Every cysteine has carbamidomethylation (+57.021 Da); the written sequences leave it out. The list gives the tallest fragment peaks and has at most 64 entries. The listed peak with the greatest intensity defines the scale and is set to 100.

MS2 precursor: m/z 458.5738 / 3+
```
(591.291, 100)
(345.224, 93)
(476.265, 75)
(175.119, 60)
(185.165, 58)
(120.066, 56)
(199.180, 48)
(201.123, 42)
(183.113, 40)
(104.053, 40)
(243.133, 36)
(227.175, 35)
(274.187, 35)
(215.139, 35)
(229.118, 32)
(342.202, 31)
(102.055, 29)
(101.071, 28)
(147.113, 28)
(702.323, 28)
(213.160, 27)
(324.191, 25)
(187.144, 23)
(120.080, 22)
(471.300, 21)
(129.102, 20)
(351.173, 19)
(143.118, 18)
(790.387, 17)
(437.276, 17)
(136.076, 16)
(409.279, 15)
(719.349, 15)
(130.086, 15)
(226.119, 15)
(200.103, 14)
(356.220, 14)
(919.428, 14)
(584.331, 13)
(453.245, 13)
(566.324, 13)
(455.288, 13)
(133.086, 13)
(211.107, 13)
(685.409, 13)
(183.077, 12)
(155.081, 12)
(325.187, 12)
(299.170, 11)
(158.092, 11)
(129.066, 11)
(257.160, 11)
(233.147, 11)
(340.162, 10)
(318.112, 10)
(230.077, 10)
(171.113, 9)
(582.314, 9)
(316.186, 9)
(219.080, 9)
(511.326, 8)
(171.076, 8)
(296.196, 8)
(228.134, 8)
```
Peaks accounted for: 175.119 (y1); 274.187 (y2); 345.224 (y3); 476.265 (y4); 591.291 (y5); 719.349 (y6); 790.387 (y7); 919.428 (y8); 229.118 (b2); 342.202 (b3); 455.288 (b4); 584.331 (b5); 158.092 (y1-NH3); 257.160 (y2-NH3); 702.323 (y6-NH3); 351.173 (y6-H2O(2+)); 211.107 (b2-H2O); 324.191 (b3-H2O); 437.276 (b4-H2O); 566.324 (b5-H2O); 102.055 (a1); 201.123 (a2); 143.118 (int AV-CO); 171.113 (int AV); 185.165 (int VL-CO); 199.180 (int LL-CO); 200.103 (int AQ); 213.160 (int VL); 215.139 (int LE-CO); 227.175 (int LL); 243.133 (int LE); 318.112 (int DMA); 356.220 (int LLE); 101.071 (imm. Q); 104.053 (imm. M)
First choice: EVLLEAQDMAVR, 0.99
Modified residues: none; Theoretical neutral mass: 1372.7021 Da; Explained intensity: 70%; Bond coverage: 10 of 11; Protein: Large ribosomal subunit protein uL22m (MRPL22, Q9NWU5); Taxon: Homo sapiens; Residues whose order the peaks leave open: E1-V2

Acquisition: Taxon: Homo sapiens. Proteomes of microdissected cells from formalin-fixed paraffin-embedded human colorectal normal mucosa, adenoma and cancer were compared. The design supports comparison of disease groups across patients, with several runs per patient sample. Sample details: material: colorectal tissue, microdissected cells (FFPE); clinical group: adenoma. Enzyme: trypsin. How were the ions fragmented? By HCD.